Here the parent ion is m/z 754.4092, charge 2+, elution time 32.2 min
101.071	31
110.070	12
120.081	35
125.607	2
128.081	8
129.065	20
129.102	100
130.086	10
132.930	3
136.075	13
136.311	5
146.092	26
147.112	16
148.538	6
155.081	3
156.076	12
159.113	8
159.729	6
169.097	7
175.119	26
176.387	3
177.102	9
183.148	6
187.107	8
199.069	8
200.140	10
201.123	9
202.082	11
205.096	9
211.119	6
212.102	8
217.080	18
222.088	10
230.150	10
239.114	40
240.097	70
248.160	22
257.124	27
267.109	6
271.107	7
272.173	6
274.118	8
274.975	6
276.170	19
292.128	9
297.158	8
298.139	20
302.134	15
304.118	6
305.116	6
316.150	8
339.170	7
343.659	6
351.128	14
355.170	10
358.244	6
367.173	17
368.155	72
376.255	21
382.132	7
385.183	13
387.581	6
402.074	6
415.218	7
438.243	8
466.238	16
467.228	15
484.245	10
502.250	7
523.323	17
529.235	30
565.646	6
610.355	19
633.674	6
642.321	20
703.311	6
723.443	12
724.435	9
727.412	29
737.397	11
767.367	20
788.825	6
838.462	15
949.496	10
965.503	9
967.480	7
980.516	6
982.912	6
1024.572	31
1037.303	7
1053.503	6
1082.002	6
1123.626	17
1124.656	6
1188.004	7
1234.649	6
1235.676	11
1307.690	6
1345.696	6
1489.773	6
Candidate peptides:
- QQQVSVDLSFKTK: near certain
PTMs: none; Chemical formula: C66H110N18O22; Precursor mass error: -0.2 ppm; Bonds covered: 10 of 12; Neutral mass: 1506.804 Da
Peak identities: 101.071 = a1 | 120.081 = immonium F | 129.102 = y1-H2O | 130.086 = y1-NH3 | 147.112 = y1 | 159.113 = internal VS-CO | 169.097 = internal VS-H2O | 187.107 = internal VS | 201.123 = internal LS | 230.150 = y2-H2O | 239.114 = b2-H2O | 240.097 = b2-NH3 | 248.160 = y2 | 257.124 = b2 | 276.170 = internal FK | 298.139 = internal DLS-H2O | 302.134 = internal SVD | 316.150 = internal DLS | 358.244 = y3-H2O | 367.173 = b3-H2O | 368.155 = b3-NH3 | 376.255 = y3 | 385.183 = b3 | 415.218 = internal SVDL | 466.238 = b4-H2O | 467.228 = b4-NH3 | 484.245 = b4 | 523.323 = y4 | 610.355 = y5 | 723.443 = y6 | 767.367 = b7-H2O | 838.462 = y7 | 967.480 = b9-H2O | 1024.572 = y9 | 1123.626 = y10 | 1234.649 = y11-NH3

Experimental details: Experimental condition: run type: standard. Dissociation method: HCD. The peptides are synthetic standards.